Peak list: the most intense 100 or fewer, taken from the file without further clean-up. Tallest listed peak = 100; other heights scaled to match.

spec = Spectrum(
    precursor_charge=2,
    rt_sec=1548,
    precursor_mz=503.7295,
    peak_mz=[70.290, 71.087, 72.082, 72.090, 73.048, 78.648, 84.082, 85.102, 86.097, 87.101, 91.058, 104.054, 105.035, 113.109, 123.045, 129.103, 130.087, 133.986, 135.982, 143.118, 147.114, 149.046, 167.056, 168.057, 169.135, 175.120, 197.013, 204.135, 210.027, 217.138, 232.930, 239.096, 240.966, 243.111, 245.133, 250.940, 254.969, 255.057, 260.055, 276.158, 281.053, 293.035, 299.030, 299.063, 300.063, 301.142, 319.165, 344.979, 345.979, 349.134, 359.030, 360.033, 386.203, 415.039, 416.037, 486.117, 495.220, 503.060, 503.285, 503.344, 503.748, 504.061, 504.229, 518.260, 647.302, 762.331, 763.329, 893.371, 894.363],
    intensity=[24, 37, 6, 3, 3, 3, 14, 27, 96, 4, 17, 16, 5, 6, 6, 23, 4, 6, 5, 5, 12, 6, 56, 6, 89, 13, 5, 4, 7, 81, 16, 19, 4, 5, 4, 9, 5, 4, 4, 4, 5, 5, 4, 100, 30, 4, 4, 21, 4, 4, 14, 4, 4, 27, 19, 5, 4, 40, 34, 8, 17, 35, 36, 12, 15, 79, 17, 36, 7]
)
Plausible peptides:
1. LMDENQEK: 99%
Calculated mass: 1005.4437 Da; Share of listed intensity explained: 34%; Backbone bonds with an ion: 6 of 7; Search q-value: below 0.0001; Neutral mass: 1005.444 Da; Order taken from the database: N5-Q6
Interpreted peaks:
mz,ion
84.082,imm K-17
86.097,imm L/I
87.101,imm L/I isotope
104.054,imm M
129.103,y1-18
130.087,y1-17
147.114,y1
217.138,a2
245.133,b2
276.158,y2
386.203,y3-18
495.220,precursor-17^2+
518.260,y4
647.302,y5
762.331,y6
763.329,y6 isotope
893.371,y7

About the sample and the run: The digesting enzyme was trypsin. Source instrument: Q Exactive.